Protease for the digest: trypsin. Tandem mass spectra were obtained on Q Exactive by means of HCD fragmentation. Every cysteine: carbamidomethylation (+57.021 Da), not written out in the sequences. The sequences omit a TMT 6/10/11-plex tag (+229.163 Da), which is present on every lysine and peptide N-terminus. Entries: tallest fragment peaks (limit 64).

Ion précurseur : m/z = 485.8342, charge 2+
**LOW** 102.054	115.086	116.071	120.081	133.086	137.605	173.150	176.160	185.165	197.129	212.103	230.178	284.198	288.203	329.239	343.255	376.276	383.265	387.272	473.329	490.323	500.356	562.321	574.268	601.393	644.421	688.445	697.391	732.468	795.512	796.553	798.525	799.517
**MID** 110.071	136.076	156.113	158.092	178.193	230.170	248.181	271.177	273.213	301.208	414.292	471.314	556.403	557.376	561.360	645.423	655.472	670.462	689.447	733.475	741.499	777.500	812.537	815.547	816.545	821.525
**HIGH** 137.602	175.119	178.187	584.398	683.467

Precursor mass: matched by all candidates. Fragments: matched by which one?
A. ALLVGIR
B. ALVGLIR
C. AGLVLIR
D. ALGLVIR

Chosen: D (ALGLVIR).

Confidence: 99%
Ions assigned: 158.092 y1-NH3+, 175.119 y1+, 230.170 tag ion, 271.177 y2-NH3+, 273.213 a1+, 284.198 internal-LGL, 288.203 y2+, 301.208 b1+, 383.265 internal-LGLV, 387.272 y3+, 414.292 b2+, 471.314 b3+, 500.356 y4+, 556.403 a4+, 557.376 y5+, 584.398 b4+, 655.472 a5+, 670.462 y6+, 683.467 b5+, 796.553 b6+